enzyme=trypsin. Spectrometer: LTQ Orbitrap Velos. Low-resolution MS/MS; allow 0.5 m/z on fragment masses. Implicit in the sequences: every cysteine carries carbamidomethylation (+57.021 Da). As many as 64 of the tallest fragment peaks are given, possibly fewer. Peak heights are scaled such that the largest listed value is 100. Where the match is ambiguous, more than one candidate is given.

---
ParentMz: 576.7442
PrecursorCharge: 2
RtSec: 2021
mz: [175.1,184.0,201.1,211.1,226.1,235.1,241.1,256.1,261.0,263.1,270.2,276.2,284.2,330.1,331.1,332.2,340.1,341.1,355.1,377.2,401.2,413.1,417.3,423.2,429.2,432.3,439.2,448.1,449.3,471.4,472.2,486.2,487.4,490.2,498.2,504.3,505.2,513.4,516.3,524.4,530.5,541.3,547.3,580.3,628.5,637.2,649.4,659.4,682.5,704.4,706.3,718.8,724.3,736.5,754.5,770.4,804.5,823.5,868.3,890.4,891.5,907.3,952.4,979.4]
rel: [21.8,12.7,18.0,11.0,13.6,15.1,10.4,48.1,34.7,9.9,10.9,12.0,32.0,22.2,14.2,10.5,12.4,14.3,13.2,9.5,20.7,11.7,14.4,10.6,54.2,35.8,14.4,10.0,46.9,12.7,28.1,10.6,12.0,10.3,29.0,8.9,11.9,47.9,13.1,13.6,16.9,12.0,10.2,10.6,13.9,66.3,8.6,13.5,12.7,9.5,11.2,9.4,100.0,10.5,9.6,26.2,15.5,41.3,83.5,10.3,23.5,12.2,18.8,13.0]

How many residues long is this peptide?
It has 10 residues.

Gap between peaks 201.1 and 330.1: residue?
The step is 129.0; glutamate (E) has residue mass 129.0 and matches it.

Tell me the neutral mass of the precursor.
(m/z − 1.00728) × 2 = 1151.474 Da.

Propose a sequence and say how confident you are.
AEEVSGMCNR
How sure: 99%

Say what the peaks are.
724.3 (y6) | 637.2 (y5) | 429.2 (b4) | 449.3 (y3) | 823.5 (y7) | 498.2 (b5-H2O) | 330.1 (b3) | 175.1 (y1) | 401.2 (a4) | 952.4 (y8) | 201.1 (b2) | 516.3 (b5) | 541.3 (y9²⁺) | 706.3 (y6-H2O) | 580.3 (y4) | 704.4 (b7)

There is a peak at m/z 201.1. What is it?
The ion observed at m/z 201.1 is b2. It represents the first 2 residues (AE), charge 1+.

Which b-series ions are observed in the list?
b2, b3, b4, b5 and b7.

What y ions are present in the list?
y1, y3, y4, y5, y6, y7, y8 and y9.